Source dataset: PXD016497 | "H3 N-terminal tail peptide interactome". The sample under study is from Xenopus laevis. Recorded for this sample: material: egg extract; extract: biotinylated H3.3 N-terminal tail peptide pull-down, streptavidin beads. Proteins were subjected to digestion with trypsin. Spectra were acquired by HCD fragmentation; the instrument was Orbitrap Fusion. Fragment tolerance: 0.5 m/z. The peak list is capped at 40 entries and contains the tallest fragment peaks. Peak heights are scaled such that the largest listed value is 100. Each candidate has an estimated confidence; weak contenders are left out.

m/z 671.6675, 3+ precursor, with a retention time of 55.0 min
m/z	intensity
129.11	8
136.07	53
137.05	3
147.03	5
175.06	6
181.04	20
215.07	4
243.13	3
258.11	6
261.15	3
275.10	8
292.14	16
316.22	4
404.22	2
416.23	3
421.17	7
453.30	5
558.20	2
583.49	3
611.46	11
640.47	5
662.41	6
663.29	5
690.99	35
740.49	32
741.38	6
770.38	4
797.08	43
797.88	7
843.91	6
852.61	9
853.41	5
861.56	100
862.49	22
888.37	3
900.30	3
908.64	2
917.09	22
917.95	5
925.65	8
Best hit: YQELVTNMEFGRELQR (secure)
Modified residues: none | Theoretical neutral mass: 2011.9786 Da | Error: +1.0 ppm | Matched intensity: 70% | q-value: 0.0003 | Residues whose order the peaks leave open: M8-E9, F10-E13, L14-Q15
Peaks accounted for: 861.56 (y14++), 136.07 (imm Y), 797.08 (y13++), 690.99 (y11++), 740.49 (y12++), 292.14 (b2+), 611.46 (y15-H2O+++), 852.61 (y14-H2O++), 925.65 (y15++), 275.10 (b2-NH3+), 421.17 (b3+), 175.06 (y1+), 640.47 (y10++), 453.30 (y7++), 583.49 (y9++), 416.23 (y3+), 888.37 (y7-NH3+), 404.22 (b3-NH3+)